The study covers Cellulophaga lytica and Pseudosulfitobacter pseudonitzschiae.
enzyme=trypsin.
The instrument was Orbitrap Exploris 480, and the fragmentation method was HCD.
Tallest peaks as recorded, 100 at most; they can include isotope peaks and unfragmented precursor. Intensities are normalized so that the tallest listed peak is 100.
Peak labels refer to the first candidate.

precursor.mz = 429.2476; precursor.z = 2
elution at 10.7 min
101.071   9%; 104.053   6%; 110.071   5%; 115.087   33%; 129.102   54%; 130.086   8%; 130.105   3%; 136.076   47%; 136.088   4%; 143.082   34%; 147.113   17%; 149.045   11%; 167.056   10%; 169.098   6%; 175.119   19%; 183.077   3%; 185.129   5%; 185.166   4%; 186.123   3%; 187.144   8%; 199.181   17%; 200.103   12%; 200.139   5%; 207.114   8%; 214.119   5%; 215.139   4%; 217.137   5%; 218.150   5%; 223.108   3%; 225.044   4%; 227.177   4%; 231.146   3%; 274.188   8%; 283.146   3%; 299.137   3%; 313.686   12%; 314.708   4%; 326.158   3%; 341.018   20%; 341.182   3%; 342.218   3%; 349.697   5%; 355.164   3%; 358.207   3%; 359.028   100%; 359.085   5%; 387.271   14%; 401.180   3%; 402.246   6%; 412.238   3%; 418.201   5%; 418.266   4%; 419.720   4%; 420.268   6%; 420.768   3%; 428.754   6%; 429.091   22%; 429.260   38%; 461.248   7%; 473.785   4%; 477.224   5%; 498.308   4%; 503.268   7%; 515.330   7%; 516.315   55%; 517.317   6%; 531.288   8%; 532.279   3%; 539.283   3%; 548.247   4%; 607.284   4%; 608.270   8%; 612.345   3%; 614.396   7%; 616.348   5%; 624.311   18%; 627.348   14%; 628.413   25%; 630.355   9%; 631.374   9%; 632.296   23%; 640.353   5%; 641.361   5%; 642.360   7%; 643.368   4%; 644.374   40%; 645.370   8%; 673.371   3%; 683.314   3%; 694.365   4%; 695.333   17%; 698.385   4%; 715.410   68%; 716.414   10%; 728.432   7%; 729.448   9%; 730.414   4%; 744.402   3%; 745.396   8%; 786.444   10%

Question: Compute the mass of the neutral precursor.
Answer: Computed: 856.481 Da. Method: (m/z − 1.00728) × 2.

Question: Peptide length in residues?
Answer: It contains 8 residues.

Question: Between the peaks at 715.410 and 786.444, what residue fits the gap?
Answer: The observed gap, 71.034, agrees with the residue mass of alanine (A), 71.037.

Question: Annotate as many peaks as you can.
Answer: 175.119 y1 +R, 274.188 y2 +V, 387.271 y3 +I, 516.315 y4 +E, 644.374 y5 +Q, 715.410 y6 +A, 358.207 y6^2, 786.444 y7 +A, 143.082 b2 +AA, 214.119 b3 +A, 498.308 y4-H2O, 627.348 y5-NH3, 313.686 y5-H2O^2, 698.385 y6-NH3, 349.697 y6-NH3^2, 115.087 a2, 186.123 a3, 101.071 imm Q, 517.317 y4+i, 716.414 y6+i

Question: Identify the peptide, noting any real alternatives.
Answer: {"AAAQEIVR": 0.99}

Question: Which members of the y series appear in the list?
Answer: y1, y2, y3, y4, y5, y6 and y7.

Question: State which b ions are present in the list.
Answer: b2 and b3.

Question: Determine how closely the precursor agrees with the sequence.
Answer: Referenced to the computed m/z of 429.2456, the error is +4.6 ppm.